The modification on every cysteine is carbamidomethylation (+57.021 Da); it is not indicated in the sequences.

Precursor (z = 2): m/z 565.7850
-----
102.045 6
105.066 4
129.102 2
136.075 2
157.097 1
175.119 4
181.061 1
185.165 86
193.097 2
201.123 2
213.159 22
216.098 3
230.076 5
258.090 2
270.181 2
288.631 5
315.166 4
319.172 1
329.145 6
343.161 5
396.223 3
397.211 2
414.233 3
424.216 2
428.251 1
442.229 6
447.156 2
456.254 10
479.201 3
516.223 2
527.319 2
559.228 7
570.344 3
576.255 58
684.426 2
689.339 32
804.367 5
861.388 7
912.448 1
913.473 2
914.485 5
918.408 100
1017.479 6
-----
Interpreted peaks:
175.119 → y(1)
319.172 → y(3)
479.201 → y(4)
576.255 → y(5)
288.631 → y(5) 2+
689.339 → y(6)
804.367 → y(7)
861.388 → y(8)
918.408 → y(9)
1017.479 → y(10)
213.159 → b(2)
270.181 → b(3)
442.229 → b(5)
559.228 → y(5)-NH3
424.216 → b(5)-H2O
185.165 → a(2)
414.233 → a(5)
129.102 → int VG-CO
157.097 → int VG
230.076 → int GGD
258.090 → int PC
329.145 → int VGGD
343.161 → int GGDI
Candidates, best first: {"LVGGDIPCSGR": "confident, 99%"}
Formula: C46H79N15O16S | Bonds covered: 9 of 10 | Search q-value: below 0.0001 | Source protein: Scavenger receptor cysteine-rich type 1 protein M130 (CD163, Q86VB7) | Position in protein: 480-490 | Residues whose order the peaks leave open: S9-G10

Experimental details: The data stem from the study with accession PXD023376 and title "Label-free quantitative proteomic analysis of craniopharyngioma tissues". This sample is of Homo sapiens origin. Frozen tumor tissue digested with trypsin; label-free nanoLC-MS/MS on Ultimate 3000 RSLC with EASY-Spray C18 50 cm column coupled to Q Exactive Plus, data-dependent top-15 HCD acquisition. Recorded for this sample: material: tumor tissue; clinical group: papillary craniopharyngioma. The enzyme used for digestion was trypsin. Data were collected with HCD fragmentation on Q Exactive Plus.